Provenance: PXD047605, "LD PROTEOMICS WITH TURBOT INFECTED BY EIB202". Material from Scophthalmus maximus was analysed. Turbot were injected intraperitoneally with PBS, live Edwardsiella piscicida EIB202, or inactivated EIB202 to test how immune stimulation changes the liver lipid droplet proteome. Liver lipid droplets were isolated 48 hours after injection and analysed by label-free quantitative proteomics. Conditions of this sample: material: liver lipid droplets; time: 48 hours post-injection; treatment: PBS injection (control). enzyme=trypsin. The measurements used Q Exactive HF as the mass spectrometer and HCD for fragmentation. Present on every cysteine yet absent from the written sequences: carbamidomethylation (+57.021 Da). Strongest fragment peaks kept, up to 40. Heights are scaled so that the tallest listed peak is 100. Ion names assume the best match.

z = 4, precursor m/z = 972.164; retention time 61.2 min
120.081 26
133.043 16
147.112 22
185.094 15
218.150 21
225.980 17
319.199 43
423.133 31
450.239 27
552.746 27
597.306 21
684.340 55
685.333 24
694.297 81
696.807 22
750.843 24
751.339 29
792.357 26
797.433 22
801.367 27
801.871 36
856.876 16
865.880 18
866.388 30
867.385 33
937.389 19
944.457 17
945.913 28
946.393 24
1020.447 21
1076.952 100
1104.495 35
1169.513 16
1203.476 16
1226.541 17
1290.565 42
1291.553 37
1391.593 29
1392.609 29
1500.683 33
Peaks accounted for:
mz,ion
147.112,y_1 +K
218.150,y_2 +A
319.199,y_3 +T
450.239,y_4 +M
597.306,y_5 +F
684.340,y_6 +S
797.433,y_7 +L
944.457,y_8 +M[Oxidation]
1104.495,y_9 +C
552.746,y_9++
1290.565,y_11 +GE
1391.593,y_12 +T
867.385,y_16++
694.297,b_11++
1500.683,b_12 +I
750.843,b_12++
801.367,b_13++ +T
865.880,b_14++ +E
945.913,b_15++ +C
1076.952,b_17++ +FD
792.357,b_13-H2O++
856.876,b_14-H2O++
937.389,b_15-NH3++
185.094,internal PS
423.133,internal CFD
120.081,imm. F
133.043,imm. C(cam)
751.339,b_12++ isotope
801.871,b_13++ isotope
866.388,b_14++ isotope
Assignment: YEEHTIHNTFDITECFDPSSATGECM[Oxidation]LSFMTAK, confident, 99%
Explained intensity: 81%
Cleavages seen: 17 of 32
Measured neutral mass: 3884.627 Da